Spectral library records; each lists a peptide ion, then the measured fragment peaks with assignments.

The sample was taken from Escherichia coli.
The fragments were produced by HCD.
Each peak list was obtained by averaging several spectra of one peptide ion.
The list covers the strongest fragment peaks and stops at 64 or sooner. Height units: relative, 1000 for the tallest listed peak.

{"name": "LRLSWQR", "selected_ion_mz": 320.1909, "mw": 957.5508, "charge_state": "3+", "peaks": [[512.297, 135], [511.302, 63], [493.293, 40], [489.260, 125, "y3"], [470.309, 154, "b4"], [469.289, 159], [465.296, 43], [459.247, 49], [452.294, 56], [451.280, 111], [442.315, 72, "a4"], [423.242, 74, "y6^2+"], [406.227, 73], [383.278, 59, "b3"], [375.237, 148], [370.707, 47], [341.194, 130], [338.182, 57], [323.186, 87], [314.702, 143], [313.194, 111], [311.198, 130], [306.194, 43], [305.697, 56], [303.180, 378, "y2"], [286.153, 174, "y2-NH3"], [270.194, 156, "b2"], [262.153, 58], [256.652, 267], [253.168, 187, "b2-NH3"], [251.152, 58], [236.621, 41, "y3-NH3^2+"], [235.150, 49], [230.128, 46], [221.662, 64], [213.100, 44], [201.125, 46], [195.089, 62], [191.120, 43], [187.088, 56], [175.120, 242, "y1"], [171.114, 84], [170.061, 121], [166.062, 46], [159.093, 368, "imm W"], [157.135, 56], [147.114, 86], [143.119, 699], [136.077, 43], [132.081, 47], [130.087, 57], [130.066, 119], [129.103, 344], [120.082, 936], [116.072, 63], [112.088, 51, "imm R-NH3"], [110.072, 281], [104.054, 65], [86.098, 1000, "imm L/I"], [84.082, 230], [84.046, 42, "imm Q-NH3"], [75.056, 56], [72.082, 118], [70.066, 305]]}
Estimated probability: 0.99

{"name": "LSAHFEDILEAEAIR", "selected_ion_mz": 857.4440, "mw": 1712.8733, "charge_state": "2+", "peaks": [[1335.675, 35], [1305.673, 442, "y11"], [1221.587, 69], [1158.602, 329, "y10"], [1101.530, 50], [1030.550, 57, "y9 M+1"], [1029.562, 162, "y9"], [925.693, 67], [914.536, 133, "y8"], [913.446, 51, "b8"], [848.438, 90, "prec-H2O^2+"], [839.427, 70], [801.452, 140, "y7"], [800.899, 80, "y14^2+"], [786.407, 56], [757.384, 83, "y13^2+"], [736.367, 48], [721.869, 299, "y12^2+"], [688.362, 78, "y6"], [685.333, 50, "b6"], [659.342, 144], [588.304, 388], [559.322, 74, "y5"], [556.287, 109, "b5"], [528.292, 63, "a5"], [514.305, 68], [491.251, 93], [489.234, 36], [486.306, 50], [485.230, 60], [415.234, 39], [412.193, 40], [409.220, 156, "b4"], [384.230, 40], [381.225, 167, "a4"], [379.209, 102], [372.227, 44], [367.233, 41], [360.193, 39], [359.241, 57, "y3"], [357.140, 47], [344.182, 1000], [326.172, 44], [316.165, 43], [285.134, 52], [270.182, 45], [251.150, 60], [245.131, 118], [244.165, 46, "a3"], [244.129, 61], [229.155, 58], [227.103, 188], [217.134, 88], [209.105, 79], [199.180, 40], [199.145, 48], [197.128, 38], [183.113, 39, "b2-H2O"], [175.119, 113, "y1"], [169.098, 53], [147.113, 41], [136.076, 54], [129.102, 75], [120.081, 70, "imm F"]]}
Estimated probability: 0.99

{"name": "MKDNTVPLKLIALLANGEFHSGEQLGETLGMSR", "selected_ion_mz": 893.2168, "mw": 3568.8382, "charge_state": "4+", "peaks": [[1538.758, 176], [1501.725, 242, "y14"], [1442.776, 136], [1364.659, 503, "y13"], [1357.696, 188], [1277.623, 402, "y12"], [1272.692, 457], [1272.169, 123, "y24^2+"], [1237.579, 169], [1215.625, 279, "y23^2+"], [1179.122, 137], [1159.082, 470, "y22^2+"], [1151.583, 169], [1123.564, 415, "y21^2+"], [1104.581, 266], [1096.584, 162], [1091.564, 207, "y10"], [1067.010, 544, "y20^2+"], [1058.510, 212, "y20-NH3^2+"], [1027.561, 168, "b9"], [1010.471, 1000, "y19^2+"], [974.951, 472, "y18^2+"], [963.501, 261, "y9"], [948.001, 616], [947.495, 451], [926.492, 203, "b26^3+"], [918.437, 247, "y17^2+ M+1"], [917.932, 163, "y17^2+"], [899.477, 211, "b8"], [875.445, 178], [862.620, 192], [859.488, 161], [852.480, 173], [850.415, 677, "y8"], [825.411, 143, "y15^2+ M+1"], [824.899, 154, "y15^2+"], [813.393, 143], [794.430, 181], [793.395, 164, "y7"], [769.881, 349], [769.381, 229], [751.360, 285, "y14^2+"], [749.535, 470], [719.433, 166, "b13^2+"], [689.333, 702, "b6"], [672.315, 238, "b6-NH3"], [671.325, 252, "b6-H2O"], [664.350, 272, "y6"], [659.368, 211], [636.453, 340, "internal PLKLIA"], [583.330, 151], [570.830, 256, "b10^2+"], [565.413, 198, "internal PLKLI"], [563.304, 136, "y5"], [527.290, 153], [450.219, 299, "y4"], [440.255, 306], [429.219, 184], [344.186, 135, "internal ETL"], [339.243, 206, "internal PLK"], [326.211, 213], [301.189, 597], [260.145, 168, "b2"], [245.134, 165]]}
Estimated probability: 0.99

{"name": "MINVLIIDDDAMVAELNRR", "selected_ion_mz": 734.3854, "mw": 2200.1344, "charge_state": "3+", "peaks": [[1016.937, 281], [979.007, 844, "y17^2+"], [969.413, 277], [933.268, 247], [873.454, 772], [872.454, 705, "y15^2+"], [816.420, 542, "y14^2+ M+1"], [815.914, 391, "y14^2+"], [759.369, 442, "y13^2+"], [702.828, 358, "y12^2+"], [645.817, 492, "y11^2+ M+1"], [645.319, 352, "y11^2+"], [587.804, 419, "y10^2+"], [530.291, 534, "y9^2+"], [458.238, 314, "b4"], [359.175, 911, "b3"], [326.032, 223], [305.507, 229], [245.130, 240, "b2"], [222.837, 398], [217.137, 1000, "a2"], [214.119, 284, "internal NV"], [201.123, 252], [186.124, 382, "internal NV-CO"], [175.117, 245, "y1"], [172.115, 439]]}
Estimated probability: 0.99

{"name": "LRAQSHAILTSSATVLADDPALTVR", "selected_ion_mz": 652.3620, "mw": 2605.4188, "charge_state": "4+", "peaks": [[1090.558, 34], [1070.585, 57, "y10"], [977.485, 709], [957.498, 129, "y9"], [896.400, 30], [886.460, 118, "y8"], [880.430, 134], [877.497, 27, "b8"], [874.443, 36], [823.411, 95], [779.382, 29], [778.371, 28], [771.434, 49, "y7"], [761.394, 32], [759.920, 61, "b15-H2O^2+"], [756.399, 32], [749.361, 67], [735.362, 28], [726.355, 32], [719.392, 83, "b14^2+"], [710.890, 180, "b14-NH3^2+"], [678.325, 49], [669.369, 28, "b13^2+ M+1"], [668.872, 27, "b13^2+"], [659.865, 75, "b13-H2O^2+"], [656.409, 249, "y6"], [647.013, 49], [643.316, 65], [635.302, 36], [634.333, 35], [624.345, 66, "b12-H2O^2+"], [615.341, 35], [577.277, 40], [563.296, 28], [545.787, 160], [495.797, 31, "b9^2+"], [492.256, 39], [489.245, 1000], [473.927, 59], [464.193, 30], [439.256, 28, "b8^2+"], [412.208, 123], [382.711, 28, "b7^2+"], [328.708, 35, "y6^2+"], [310.213, 202], [228.135, 31], [215.139, 139], [201.124, 35], [197.128, 137], [187.145, 44], [175.119, 82, "y1"], [173.129, 27], [171.112, 37], [159.091, 28], [157.133, 33], [155.081, 48], [147.113, 37], [136.076, 84], [134.993, 29], [129.102, 84], [120.081, 65], [110.071, 41, "imm H"], [108.605, 29], [102.056, 27]]}
Estimated probability: 0.99